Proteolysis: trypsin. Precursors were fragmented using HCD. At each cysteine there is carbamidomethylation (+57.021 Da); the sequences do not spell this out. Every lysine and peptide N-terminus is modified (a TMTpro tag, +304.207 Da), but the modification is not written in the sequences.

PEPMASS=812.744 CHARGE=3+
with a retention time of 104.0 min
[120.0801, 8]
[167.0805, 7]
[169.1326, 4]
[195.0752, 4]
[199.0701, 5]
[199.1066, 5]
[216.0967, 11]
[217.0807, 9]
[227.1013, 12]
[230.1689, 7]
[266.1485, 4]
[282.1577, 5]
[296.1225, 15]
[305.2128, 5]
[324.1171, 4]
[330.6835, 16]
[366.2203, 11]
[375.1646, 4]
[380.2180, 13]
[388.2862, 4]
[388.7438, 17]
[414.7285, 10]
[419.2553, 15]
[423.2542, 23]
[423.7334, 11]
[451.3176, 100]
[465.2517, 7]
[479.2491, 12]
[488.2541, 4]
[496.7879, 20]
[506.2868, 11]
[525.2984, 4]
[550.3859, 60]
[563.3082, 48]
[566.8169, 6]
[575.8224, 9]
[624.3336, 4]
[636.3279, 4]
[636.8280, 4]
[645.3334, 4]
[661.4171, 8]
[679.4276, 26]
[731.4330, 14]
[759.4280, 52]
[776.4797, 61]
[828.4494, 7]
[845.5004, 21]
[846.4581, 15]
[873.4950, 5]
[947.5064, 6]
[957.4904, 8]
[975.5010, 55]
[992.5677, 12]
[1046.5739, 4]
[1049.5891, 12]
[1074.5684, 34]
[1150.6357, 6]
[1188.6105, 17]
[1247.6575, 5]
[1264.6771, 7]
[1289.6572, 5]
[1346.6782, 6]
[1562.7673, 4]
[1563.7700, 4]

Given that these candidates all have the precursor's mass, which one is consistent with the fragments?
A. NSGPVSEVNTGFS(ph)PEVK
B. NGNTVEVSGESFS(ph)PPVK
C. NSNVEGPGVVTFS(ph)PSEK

Candidate A. The b and y ions that match come to 15 for A, 3 for B and 3 for C.

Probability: 0.99
Ion assignments: 451.3176 is y1, 550.3859 is y2, 679.4276 is y3, 776.4797 is y4, 388.7438 is y4++, 419.2553 is b1, 506.2868 is b2, 563.3082 is b3, 759.4280 is b5, 846.4581 is b6, 975.5010 is b7, 1074.5684 is b8, 1188.6105 is b9, 1289.6572 is b10, 1346.6782 is b11, 661.4171 is y3-H2O, 845.5004 is y5-H3PO4, 423.2542 is y5-H3PO4++, 992.5677 is y6-H3PO4, 496.7879 is y6-H3PO4++, 1049.5891 is y7-H3PO4, 525.2984 is y7-H3PO4++, 1150.6357 is y8-H3PO4, 575.8224 is y8-H3PO4++, 1264.6771 is y9-H3PO4, 828.4494 is b6-H2O, 957.4904 is b7-H2O, 1562.7673 is b13-H3PO4, 731.4330 is a5, 947.5064 is a7, 1046.5739 is a8, 199.0701 is int(SE-H2O), 199.1066 is int(PE-CO), 216.0967 is int(NT), 217.0807 is int(SE), 227.1013 is int(PE), 120.0801 is imm(F), 305.2128 is whole tag, 1563.7700 is b13-H3PO4 iso1